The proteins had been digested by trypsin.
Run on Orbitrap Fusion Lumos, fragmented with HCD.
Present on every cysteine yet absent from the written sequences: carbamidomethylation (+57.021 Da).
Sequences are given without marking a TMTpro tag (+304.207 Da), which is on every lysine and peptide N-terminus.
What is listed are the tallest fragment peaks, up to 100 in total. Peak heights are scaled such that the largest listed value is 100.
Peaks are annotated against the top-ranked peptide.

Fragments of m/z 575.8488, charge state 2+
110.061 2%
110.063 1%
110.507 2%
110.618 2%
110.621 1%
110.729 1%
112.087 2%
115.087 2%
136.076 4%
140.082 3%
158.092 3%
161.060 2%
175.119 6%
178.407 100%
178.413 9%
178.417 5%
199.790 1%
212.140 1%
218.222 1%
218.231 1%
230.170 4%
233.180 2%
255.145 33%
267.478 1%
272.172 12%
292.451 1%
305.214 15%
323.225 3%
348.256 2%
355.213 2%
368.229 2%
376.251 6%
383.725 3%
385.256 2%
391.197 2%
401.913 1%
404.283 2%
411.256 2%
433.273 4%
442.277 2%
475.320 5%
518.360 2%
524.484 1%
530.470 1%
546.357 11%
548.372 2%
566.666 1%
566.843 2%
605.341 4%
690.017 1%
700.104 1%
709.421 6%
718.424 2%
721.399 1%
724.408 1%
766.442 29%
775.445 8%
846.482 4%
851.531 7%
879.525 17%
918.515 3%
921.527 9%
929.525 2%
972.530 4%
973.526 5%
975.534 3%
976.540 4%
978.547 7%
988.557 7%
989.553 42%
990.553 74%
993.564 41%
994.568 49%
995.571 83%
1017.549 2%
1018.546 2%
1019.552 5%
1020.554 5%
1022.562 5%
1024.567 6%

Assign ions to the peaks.
255.145 = y2-NH3, 766.442 = b5, 879.525 = b6, 305.214 = whole tag, 272.172 = y2, 546.357 = b3, 775.445 = y7, 851.531 = a6, 709.421 = b4, 175.119 = y1, 376.251 = b1, 136.076 = immonium Y, 433.273 = b2, 605.341 = y5, 158.092 = y1-NH3, 348.256 = a1, 385.256 = y3, 391.197 = internal GLYG, 368.229 = y3-NH3, 442.277 = y4, 566.843 = p-H2O++, 718.424 = y6, 518.360 = a3, 112.087 = immonium R-NH3

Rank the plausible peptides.
* AGLYGLPR (secure)

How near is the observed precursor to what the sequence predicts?
m/z (calc) = 575.8488; error = 0.0 ppm.

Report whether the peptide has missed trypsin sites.
None.

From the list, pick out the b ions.
b1, b2, b3, b4, b5 and b6.

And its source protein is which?
Fatty acid synthase (FASN, P49327), residues 42 to 49.